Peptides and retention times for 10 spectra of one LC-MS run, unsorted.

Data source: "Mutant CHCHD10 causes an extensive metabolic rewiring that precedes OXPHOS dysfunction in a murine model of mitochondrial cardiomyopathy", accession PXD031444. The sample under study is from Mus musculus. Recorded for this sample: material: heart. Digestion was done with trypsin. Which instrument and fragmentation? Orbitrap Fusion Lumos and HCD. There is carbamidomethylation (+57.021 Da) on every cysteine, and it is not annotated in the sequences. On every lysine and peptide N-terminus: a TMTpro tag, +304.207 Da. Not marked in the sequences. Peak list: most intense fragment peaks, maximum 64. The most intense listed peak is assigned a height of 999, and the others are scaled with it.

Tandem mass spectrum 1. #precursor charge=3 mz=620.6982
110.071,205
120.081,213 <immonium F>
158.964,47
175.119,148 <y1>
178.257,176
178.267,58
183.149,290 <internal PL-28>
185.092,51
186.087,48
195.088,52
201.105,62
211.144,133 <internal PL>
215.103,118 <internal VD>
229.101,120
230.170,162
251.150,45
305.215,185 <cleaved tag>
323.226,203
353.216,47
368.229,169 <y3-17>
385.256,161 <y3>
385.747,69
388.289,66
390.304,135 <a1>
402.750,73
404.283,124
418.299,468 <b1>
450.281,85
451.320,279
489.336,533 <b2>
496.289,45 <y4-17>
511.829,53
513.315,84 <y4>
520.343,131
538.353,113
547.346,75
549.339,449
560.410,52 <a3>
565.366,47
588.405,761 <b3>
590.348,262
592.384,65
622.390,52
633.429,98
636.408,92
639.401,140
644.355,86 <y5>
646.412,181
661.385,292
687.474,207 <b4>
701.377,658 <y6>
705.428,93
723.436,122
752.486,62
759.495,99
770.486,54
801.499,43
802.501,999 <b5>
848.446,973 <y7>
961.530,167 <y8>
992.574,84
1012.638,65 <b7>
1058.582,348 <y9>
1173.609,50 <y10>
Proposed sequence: LAVVDPLFGMQPIR
Reliability: 99%
Likely interfering peptide: FLASVSTVLTSK (3+), giving y1 451.320; y2 538.353; b2 565.366; b3 636.408; y3 639.401; b4 723.436; y4 752.486
tR = 102.4 min

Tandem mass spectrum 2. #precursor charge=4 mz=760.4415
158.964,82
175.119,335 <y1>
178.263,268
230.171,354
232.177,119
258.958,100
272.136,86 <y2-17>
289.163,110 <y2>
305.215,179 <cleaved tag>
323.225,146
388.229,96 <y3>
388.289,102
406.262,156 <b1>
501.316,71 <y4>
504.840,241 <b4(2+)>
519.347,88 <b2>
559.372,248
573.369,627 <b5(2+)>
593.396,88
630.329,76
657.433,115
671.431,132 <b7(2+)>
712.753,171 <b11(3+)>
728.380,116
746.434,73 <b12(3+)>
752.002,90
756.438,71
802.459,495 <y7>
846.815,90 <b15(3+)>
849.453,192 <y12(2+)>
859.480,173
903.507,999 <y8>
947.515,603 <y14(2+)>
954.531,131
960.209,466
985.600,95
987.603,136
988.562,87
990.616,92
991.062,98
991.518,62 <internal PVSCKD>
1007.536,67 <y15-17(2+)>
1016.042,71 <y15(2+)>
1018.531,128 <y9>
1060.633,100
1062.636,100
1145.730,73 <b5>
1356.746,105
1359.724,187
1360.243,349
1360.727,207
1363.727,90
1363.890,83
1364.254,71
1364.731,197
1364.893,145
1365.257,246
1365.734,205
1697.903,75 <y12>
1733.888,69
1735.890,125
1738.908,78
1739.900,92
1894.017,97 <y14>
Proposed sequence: TLGKHPVSCKDTPGFIVNR
Reliability: 99%
tR = 44.8 min

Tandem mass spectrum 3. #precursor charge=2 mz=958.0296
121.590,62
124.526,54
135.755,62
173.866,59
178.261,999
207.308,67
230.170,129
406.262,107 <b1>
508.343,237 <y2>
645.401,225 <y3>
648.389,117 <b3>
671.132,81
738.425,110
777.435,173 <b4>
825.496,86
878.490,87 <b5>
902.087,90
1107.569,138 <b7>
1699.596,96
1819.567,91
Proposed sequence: TLEETQTYHGK
Reliability: 99%
tR = 27.0 min

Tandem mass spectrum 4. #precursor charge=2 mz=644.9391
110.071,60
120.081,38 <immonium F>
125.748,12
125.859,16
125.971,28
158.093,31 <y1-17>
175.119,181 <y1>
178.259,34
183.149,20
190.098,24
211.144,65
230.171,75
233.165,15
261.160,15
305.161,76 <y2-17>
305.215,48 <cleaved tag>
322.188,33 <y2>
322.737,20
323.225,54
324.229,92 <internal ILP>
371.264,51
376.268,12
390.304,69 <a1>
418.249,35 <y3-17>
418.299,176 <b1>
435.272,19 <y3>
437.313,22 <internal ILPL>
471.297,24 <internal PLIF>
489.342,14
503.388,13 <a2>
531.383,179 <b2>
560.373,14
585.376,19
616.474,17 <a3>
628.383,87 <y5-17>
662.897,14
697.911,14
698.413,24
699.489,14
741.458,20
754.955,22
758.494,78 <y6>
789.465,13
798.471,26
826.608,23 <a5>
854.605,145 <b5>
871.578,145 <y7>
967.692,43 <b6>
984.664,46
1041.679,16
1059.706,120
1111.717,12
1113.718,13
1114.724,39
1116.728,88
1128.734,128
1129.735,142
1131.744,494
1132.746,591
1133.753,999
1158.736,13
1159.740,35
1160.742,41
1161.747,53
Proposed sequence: LILPLIFR
Reliability: 99%
tR = 113.4 min

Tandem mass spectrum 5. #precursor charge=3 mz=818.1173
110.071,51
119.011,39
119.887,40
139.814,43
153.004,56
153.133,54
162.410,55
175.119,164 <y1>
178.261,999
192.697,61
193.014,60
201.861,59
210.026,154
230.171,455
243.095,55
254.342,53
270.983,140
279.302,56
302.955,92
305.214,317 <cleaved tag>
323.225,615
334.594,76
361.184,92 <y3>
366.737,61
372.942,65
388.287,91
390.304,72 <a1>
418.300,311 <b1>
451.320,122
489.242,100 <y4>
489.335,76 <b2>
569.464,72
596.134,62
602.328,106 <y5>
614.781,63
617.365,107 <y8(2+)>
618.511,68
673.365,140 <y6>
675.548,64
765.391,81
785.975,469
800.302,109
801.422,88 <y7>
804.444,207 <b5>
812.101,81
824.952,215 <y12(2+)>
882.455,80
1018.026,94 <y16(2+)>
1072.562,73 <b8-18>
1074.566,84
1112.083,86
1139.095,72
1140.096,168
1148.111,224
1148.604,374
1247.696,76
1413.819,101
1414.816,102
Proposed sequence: LAAEDATNEKQALQGER
Reliability: 99%
tR = 44.9 min

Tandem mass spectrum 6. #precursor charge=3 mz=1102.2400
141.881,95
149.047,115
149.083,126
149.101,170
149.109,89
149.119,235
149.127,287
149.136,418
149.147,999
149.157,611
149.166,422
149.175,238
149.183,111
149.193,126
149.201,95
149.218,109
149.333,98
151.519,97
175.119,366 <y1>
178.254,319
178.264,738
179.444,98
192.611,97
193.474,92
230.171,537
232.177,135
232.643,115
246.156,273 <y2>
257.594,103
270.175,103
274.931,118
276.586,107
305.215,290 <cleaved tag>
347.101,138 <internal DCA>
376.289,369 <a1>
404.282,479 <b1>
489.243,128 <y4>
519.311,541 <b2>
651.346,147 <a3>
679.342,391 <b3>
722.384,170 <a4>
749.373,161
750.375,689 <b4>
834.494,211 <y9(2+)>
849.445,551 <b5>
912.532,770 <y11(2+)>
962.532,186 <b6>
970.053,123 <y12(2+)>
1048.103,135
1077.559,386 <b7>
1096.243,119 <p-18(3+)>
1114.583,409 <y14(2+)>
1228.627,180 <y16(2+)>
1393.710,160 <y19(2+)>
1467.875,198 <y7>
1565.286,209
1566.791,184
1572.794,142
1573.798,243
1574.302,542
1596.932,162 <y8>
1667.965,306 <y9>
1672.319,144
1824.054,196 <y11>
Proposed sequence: VDCAVLDCEDGVAENKKNEAR
Reliability: 99%
tR = 49.3 min

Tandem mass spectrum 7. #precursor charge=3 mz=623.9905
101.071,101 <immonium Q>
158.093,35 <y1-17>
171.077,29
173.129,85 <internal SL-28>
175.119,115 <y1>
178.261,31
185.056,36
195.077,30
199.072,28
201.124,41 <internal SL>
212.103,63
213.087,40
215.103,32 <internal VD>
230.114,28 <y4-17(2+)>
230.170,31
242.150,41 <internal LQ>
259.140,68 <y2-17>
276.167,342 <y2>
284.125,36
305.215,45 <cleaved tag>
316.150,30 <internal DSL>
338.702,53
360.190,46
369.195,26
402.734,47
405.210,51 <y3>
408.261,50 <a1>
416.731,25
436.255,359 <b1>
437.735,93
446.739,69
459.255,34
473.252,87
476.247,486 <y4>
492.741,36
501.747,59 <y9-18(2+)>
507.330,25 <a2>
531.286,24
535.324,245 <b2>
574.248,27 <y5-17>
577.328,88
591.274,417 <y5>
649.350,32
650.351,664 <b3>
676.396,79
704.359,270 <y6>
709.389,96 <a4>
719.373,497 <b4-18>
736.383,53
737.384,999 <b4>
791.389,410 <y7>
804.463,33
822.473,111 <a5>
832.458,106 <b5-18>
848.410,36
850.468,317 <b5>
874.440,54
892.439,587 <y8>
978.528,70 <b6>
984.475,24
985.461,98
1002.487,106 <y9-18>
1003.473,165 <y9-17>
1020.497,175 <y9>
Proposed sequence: MVDSLQTSLDAETR
Reliability: 99%
tR = 62.9 min

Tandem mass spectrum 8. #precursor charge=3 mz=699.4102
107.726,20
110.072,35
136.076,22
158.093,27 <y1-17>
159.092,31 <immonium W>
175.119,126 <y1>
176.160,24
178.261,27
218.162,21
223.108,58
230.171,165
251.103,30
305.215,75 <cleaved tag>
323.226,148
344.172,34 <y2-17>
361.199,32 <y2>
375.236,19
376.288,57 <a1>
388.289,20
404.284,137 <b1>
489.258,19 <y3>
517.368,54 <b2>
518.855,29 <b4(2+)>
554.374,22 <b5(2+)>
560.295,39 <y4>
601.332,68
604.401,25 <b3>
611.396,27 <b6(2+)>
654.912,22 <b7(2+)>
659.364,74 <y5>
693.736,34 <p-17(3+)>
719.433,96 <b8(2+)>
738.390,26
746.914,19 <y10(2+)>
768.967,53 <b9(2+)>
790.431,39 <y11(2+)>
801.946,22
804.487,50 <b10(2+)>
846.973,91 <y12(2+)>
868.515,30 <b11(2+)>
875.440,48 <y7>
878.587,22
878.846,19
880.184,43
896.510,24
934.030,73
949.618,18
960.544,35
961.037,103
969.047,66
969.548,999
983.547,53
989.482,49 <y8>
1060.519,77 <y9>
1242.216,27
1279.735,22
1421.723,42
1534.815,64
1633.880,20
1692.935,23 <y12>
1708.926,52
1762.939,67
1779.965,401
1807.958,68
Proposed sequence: VLSKANSEVAQWR
Reliability: 99%
tR = 59.5 min

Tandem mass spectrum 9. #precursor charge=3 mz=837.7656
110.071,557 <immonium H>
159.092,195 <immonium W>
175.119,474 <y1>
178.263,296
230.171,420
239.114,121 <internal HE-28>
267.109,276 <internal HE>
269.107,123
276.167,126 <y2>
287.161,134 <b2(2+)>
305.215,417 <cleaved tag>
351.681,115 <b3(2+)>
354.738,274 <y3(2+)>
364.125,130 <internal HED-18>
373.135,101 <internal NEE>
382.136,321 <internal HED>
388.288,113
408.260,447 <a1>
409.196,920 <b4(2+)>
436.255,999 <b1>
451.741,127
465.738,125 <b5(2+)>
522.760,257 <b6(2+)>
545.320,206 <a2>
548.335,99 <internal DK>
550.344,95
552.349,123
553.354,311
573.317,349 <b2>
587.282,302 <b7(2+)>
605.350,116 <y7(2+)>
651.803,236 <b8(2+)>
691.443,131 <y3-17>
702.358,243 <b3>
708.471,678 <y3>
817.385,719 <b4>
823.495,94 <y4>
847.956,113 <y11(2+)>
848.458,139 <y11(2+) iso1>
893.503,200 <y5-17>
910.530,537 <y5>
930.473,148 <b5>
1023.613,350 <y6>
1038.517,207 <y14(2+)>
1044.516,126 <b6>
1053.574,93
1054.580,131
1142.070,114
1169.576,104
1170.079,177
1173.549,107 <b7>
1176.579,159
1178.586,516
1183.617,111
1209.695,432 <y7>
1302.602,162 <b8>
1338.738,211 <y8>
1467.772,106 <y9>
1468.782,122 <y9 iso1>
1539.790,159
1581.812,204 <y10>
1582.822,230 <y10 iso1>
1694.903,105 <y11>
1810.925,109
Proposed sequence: MHEDINEEWISDKTR
Reliability: 99%
tR = 51.0 min

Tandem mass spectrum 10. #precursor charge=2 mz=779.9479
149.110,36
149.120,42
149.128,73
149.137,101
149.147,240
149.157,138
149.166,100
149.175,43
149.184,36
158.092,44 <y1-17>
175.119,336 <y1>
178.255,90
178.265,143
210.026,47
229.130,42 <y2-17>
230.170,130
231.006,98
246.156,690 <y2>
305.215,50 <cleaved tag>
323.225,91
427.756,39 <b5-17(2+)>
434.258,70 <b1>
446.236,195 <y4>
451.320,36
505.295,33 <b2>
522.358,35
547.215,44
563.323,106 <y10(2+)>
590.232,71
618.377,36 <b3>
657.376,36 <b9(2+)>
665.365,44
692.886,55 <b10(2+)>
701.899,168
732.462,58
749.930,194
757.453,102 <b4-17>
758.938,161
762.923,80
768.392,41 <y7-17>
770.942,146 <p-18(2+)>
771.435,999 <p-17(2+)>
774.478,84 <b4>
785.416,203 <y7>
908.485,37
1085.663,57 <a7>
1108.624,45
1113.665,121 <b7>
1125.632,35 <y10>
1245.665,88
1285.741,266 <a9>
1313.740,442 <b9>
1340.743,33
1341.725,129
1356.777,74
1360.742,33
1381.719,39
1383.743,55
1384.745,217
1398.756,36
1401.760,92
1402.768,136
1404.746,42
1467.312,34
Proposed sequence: EALRPLEAEAR
Reliability: 99%
tR = 36.3 min